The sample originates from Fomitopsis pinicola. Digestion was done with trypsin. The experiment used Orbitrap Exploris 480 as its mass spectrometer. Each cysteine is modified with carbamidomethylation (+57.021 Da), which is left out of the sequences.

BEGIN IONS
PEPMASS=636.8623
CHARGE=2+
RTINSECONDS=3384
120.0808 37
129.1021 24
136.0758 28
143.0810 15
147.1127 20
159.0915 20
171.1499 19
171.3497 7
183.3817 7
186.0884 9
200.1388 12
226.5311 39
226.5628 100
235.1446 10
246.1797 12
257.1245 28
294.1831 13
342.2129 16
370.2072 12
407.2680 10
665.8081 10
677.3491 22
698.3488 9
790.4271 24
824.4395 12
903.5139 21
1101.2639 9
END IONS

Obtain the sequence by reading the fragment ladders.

The precursor ion at m/z 636.8623 carries charge 2+, so its neutral mass is 1271.710 Da.

y series (read from the C-terminus; start 19.018, water plus a proton):
y1 147.1127: +128.0949 = K
y2 246.1797: +99.0670 = V
y ion 677.3491: +431.1694 = a gap that this step does not resolve
y ion 790.4271: +113.0780 = L/I
y ion 903.5139: +113.0868 = L/I
Step from the final y ion to the whole peptide (MH+): 369.20 = a gap that this step does not resolve

For the b series, read from the N-terminus and start from a proton (1.007):
b2 143.0810: +142.0737 = a mass that would fit A + A
b3 257.1245: +114.0435 = N
b4 370.2072: +113.0827 = L/I

Together the steps give <142.0737>NLLL<431.1694>VK, with each open stretch written as its mass. Leu and Ile weigh the same, so both are written L.

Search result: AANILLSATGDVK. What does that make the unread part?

142.0737 = AA (calculated 142.074)
431.1694 = SATGD (calculated 431.165)
Whole peptide: calculated 1271.709 Da, measured 1271.710.

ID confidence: 0.99
Annotation: 129.1021: y1-H2O | 143.0810: b2 | 147.1127: y1 | 246.1797: y2 | 257.1245: b3 | 342.2129: a4 | 370.2072: b4 | 677.3491: y7 | 790.4271: y8 | 903.5139: y9